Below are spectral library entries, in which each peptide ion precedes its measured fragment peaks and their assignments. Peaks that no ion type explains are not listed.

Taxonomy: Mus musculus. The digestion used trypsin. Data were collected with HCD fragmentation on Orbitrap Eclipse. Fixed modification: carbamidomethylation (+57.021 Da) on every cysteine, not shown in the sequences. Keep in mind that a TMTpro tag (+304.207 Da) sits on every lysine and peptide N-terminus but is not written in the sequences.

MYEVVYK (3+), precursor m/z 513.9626
(136.075, 36) <immonium Y>
(293.113, 2) <int. YE>
(305.214, 14) <tag ion>
(307.695, 4) <y_2^2>
(408.260, 4) <a_1>
(436.254, 32) <b_1>
(451.319, 57) <y_1>
(571.323, 5) <a_2>
(599.318, 25) <b_2>
(614.383, 55) <y_2>
(700.365, 12) <a_3>
(713.451, 9) <y_3>
(728.360, 100) <b_3>
(799.434, 6) <a_4>
(827.429, 38) <b_4>
(926.496, 5) <b_5>
Posterior probability: 0.99